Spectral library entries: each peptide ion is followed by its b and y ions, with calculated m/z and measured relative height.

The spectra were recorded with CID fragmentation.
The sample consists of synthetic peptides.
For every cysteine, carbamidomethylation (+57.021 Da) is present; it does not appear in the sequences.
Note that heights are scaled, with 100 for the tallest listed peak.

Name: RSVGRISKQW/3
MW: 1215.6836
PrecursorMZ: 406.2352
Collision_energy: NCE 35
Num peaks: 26
172.11 1 b3^2
200.62 1 b4^2
205.10 17 y1
244.14 1 b2
274.64 1 y4^2
278.67 9 b5^2
331.19 1 y5^2
333.16 3 y2
335.21 1 b6^2
343.21 1 b3
378.73 5 b7^2
442.77 64 b8^2
461.25 1 y3
487.28 1 y8^2
506.80 100 b9^2
530.80 2 y9^2
548.28 2 y4
556.33 1 b5
661.37 2 y5
669.42 1 b6
756.45 1 b7
817.47 1 y6
874.49 1 y7
884.54 1 b8
973.56 1 y8
1060.59 1 y9

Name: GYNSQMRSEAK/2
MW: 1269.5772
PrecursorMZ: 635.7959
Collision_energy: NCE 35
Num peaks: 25
218.15 25 y2
221.09 3 b2
335.14 2 b3
347.19 1 y3
361.19 1 y6^2
419.19 1 b7^2
422.17 4 b4
425.22 1 y7^2
434.22 7 y4
468.73 8 y8^2
525.75 40 y9^2
527.22 1 b9^2
550.23 2 b5
562.74 2 b10^2
590.33 12 y5
607.29 6 y10^2
681.27 2 b6
721.37 20 y6
837.37 12 b7
849.42 11 y7
924.40 5 b8
936.46 17 y8
1050.50 9 y9
1053.44 100 b9
1124.48 39 b10

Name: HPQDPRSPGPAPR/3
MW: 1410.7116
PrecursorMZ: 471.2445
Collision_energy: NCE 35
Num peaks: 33
172.11 1 y3^2
175.12 6 y1
182.09 1 b3^2
235.12 24 b2
249.15 1 y5^2
272.17 11 y2
297.67 2 y6^2
341.19 30 y7^2
343.21 2 y3
363.18 1 b3
366.18 1 b6^2
409.70 2 b7^2
419.24 11 y8^2
440.26 5 y4
458.23 1 b8^2
467.76 11 y9^2
478.20 100 b4
497.28 6 y5
525.28 1 y10^2
535.26 1 b10^2
570.78 1 b11^2
575.26 1 b5
589.31 14 y11^2
594.34 34 y6
619.31 2 b12^2
637.83 14 y12^2
681.37 52 y7
731.36 1 b6
818.39 1 b7
837.47 1 y8
934.52 1 y9
972.46 1 b9
1069.52 1 b10

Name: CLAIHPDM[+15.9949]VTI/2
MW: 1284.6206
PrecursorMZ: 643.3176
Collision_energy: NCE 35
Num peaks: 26
233.15 9 y2
274.12 4 b2
298.15 1 b5^2
332.22 1 y3
345.16 8 b3
404.19 1 b7^2
414.70 1 y7^2
458.24 6 b4
471.24 1 y8^2
477.71 5 b8^2
479.25 1 y4
506.76 1 y9^2
527.25 18 b9^2
577.77 100 b10^2
594.28 2 y5
595.30 10 b5
691.33 8 y6
692.35 2 b6
807.38 2 b7
828.39 11 y7
941.48 7 y8
954.42 5 b8
1012.51 10 y9
1053.49 33 b9
1125.60 1 y10
1154.53 3 b10

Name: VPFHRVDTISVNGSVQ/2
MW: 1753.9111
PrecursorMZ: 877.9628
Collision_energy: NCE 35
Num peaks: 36
246.14 1 y2
333.18 1 y3
344.20 1 b3
390.20 2 y4
481.26 2 b4
504.24 8 y5
533.30 2 b9^2
576.81 3 b10^2
603.31 3 y6
626.35 5 b11^2
637.36 7 b5
683.37 16 b12^2
690.34 16 y7
706.37 8 y13^2
711.88 14 b13^2
736.43 7 b6
755.39 30 b14^2
779.90 6 y14^2
803.43 8 y8
804.93 100 b15^2
828.43 12 y15^2
851.45 29 b7
904.47 5 y9
952.50 4 b8
1019.50 2 y10
1065.58 48 b9
1118.57 2 y11
1152.62 6 b10
1251.68 24 b11
1274.67 4 y12
1365.73 11 b12
1411.73 2 y13
1422.75 1 b13
1509.78 4 b14
1558.80 1 y14
1608.85 4 b15

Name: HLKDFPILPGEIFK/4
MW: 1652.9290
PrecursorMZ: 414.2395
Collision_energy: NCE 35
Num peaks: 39
127.09 1 b3^3
147.11 3 y1
190.13 1 b3^2
204.14 2 y3^2
214.45 1 b5^3
247.64 1 b4^2
251.15 2 b2
268.66 2 y4^2
294.18 6 y2
297.17 1 y5^2
321.17 2 b5^2
322.19 4 b8^3
345.69 74 y6^2
354.54 6 b9^3
373.55 7 b10^3
379.25 8 b3
402.24 8 y7^2
407.27 18 y3
426.24 79 b7^2
454.26 2 b12^3
458.78 2 y8^2
482.78 100 b8^2
494.27 6 b4
503.28 2 b13^3
531.31 1 b9^2
536.31 8 y4
559.82 11 b10^2
593.33 9 y5
624.34 11 b11^2
638.35 1 y11^2
641.34 1 b5
690.38 22 y6
702.40 1 y12^2
738.39 1 b6
754.42 1 b13^2
758.94 1 y13^2
803.47 1 y7
851.48 1 b7
964.56 1 b8

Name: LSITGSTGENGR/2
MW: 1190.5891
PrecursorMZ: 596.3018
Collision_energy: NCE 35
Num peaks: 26
175.12 4 y1
201.12 11 b2
232.14 4 y2
314.21 7 b3
317.15 3 y6^2
346.18 15 y3
389.18 7 y8^2
415.26 34 b4
439.70 16 y9^2
472.28 21 b5
475.23 49 y4
496.24 78 y10^2
532.25 68 y5
539.76 45 y11^2
559.31 14 b6
633.30 29 y6
660.36 11 b7
717.38 7 b8
720.33 35 y7
777.35 100 y8
846.42 11 b9
878.40 85 y9
960.46 4 b10
991.48 14 y10
1017.48 7 b11
1078.51 2 y11

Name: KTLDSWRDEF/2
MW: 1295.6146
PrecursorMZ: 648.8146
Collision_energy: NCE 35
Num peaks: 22
230.15 5 b2
295.13 2 y2
343.23 4 b3
366.19 1 b6^2
410.16 1 y3
420.19 1 y6^2
444.24 3 b7^2
458.26 44 b4
501.75 31 b8^2
534.24 1 y8^2
545.29 6 b5
566.26 54 y4
566.28 54 b9^2
731.37 3 b6
752.34 18 y5
839.37 100 y6
887.47 6 b7
954.40 41 y7
1002.50 12 b8
1067.48 59 y8
1131.54 2 b9
1168.53 80 y9

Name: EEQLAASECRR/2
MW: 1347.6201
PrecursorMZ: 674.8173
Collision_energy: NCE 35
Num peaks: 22
259.09 4 b2
331.22 2 y2
354.17 2 y5^2
387.15 11 b3
389.68 3 y6^2
425.20 8 y7^2
491.25 28 y3
500.24 6 b4
545.77 100 y9^2
571.27 6 b5
610.30 100 y10^2
620.29 12 y4
642.31 7 b6
707.33 5 y5
729.34 2 b7
778.36 5 y6
849.40 4 y7
858.38 3 b8
962.48 1 y8
1018.41 1 b9
1090.54 1 y9
1174.52 16 b10

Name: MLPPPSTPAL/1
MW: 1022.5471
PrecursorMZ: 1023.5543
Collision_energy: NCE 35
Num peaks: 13
300.19 1 y3
342.18 1 b3
401.24 1 y4
439.24 1 b4
536.29 1 b5
585.32 1 y6
623.32 1 b6
682.38 3 y7
724.37 9 b7
779.43 100 y8
821.42 1 b8
892.46 2 b9
892.51 2 y9

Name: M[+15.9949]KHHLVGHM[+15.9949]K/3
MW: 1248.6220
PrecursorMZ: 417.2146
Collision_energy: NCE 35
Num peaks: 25
147.11 2 y1
207.10 1 b3^2
216.11 1 y3^2
244.62 1 y4^2
275.63 11 b4^2
276.14 22 b2
294.15 15 y2
294.15 15 y5^2
332.17 84 b5^2
350.69 28 y6^2
381.71 40 b6^2
410.22 6 b7^2
431.21 4 y3
478.75 27 b8^2
487.75 100 y8^2
488.23 100 y4
550.26 16 b4
552.27 28 b9^2
587.30 67 y5
663.34 2 b5
700.38 10 y6
762.41 1 b6
819.43 1 b7
837.44 1 y7
956.49 1 b8

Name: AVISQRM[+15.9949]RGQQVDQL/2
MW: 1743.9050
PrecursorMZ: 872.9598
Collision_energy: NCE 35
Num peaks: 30
260.16 1 y2
284.20 1 b3
371.23 1 b4
375.19 1 y3
472.25 1 y8^2
474.26 1 y4
479.77 1 b8^2
499.29 1 b5
508.28 1 b9^2
572.31 1 b10^2
602.31 1 y5
623.82 1 y10^2
636.34 1 b11^2
655.39 2 b6
685.87 1 b12^2
687.85 1 y11^2
730.37 1 y6
731.36 1 y12^2
743.38 100 b13^2
787.39 1 y7
787.91 1 y13^2
802.42 1 b7
807.41 3 b14^2
837.44 1 y14^2
943.50 1 y8
958.53 1 b8
1015.55 1 b9
1090.53 1 y9
1143.61 1 b10
1461.72 1 y12

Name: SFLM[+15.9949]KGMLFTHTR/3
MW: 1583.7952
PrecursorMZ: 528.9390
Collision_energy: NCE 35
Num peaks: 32
175.12 23 y1
207.12 39 y3^2
235.11 18 b2
257.64 10 y4^2
276.17 16 y2
312.16 6 b5^2
331.17 15 y5^2
348.19 8 b3
413.23 30 y3
453.24 14 y7^2
462.74 12 b8^2
481.75 13 y8^2
495.23 14 b4
514.27 70 y4
536.27 4 b9^2
545.79 18 y9^2
586.80 8 b10^2
619.31 57 y10^2
623.32 9 b5
655.33 11 b11^2
661.34 35 y5
675.85 100 y11^2
680.34 6 b6
705.85 24 b12^2
749.39 11 y12^2
774.43 7 y6
811.38 13 b7
905.47 1 y7
924.47 8 b8
962.49 6 y8
1071.54 1 b9
1172.58 1 b10